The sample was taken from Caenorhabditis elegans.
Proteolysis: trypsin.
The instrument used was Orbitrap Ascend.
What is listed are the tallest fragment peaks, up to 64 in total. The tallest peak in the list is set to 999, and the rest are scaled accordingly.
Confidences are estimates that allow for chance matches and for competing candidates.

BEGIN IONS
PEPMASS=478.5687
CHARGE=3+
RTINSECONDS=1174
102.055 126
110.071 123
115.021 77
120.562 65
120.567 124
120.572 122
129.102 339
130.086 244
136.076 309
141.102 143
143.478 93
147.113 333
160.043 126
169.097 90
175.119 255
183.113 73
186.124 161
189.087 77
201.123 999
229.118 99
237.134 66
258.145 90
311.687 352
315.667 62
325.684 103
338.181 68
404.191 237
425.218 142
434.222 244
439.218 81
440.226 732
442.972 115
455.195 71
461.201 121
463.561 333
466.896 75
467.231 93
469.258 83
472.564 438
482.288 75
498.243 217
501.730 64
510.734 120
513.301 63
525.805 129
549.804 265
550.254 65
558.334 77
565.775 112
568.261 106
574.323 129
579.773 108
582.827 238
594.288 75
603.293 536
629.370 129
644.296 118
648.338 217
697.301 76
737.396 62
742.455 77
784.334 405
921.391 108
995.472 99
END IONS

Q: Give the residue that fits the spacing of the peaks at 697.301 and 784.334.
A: The match is serine (S): gap 87.033, residue mass 87.032.

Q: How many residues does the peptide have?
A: It has 11 residues.

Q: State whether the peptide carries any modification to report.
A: Affirmative: carbamidomethylation on K3.

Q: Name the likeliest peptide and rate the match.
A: DLK[+57.0215]VHSEEYEK
Est. probability: 0.90

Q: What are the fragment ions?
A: 102.06 = imm. E | 110.07 = imm. H | 129.10 = y1-H2O | 130.09 = y1-NH3 | 136.08 = imm. Y | 147.11 = y1 | 201.12 = a2 | 229.12 = b2 | 237.13 = int VH | 258.15 = y2-H2O | 325.68 = b5(2+) | 439.22 = y3 | 440.23 = y10(3+) | 461.20 = y7(2+) | 472.56 = p-H2O(3+) | 498.24 = b8(2+) | 501.73 = y8-H2O(2+) | 510.73 = y8(2+) | 513.30 = b4 | 550.25 = y4-H2O | 568.26 = y4 | 579.77 = b9(2+) | 594.29 = y9-H2O(2+) | 603.29 = y9(2+) | 644.30 = b10(2+) | 697.30 = y5 | 737.40 = b6 | 784.33 = y6 | 921.39 = y7 | 995.47 = b8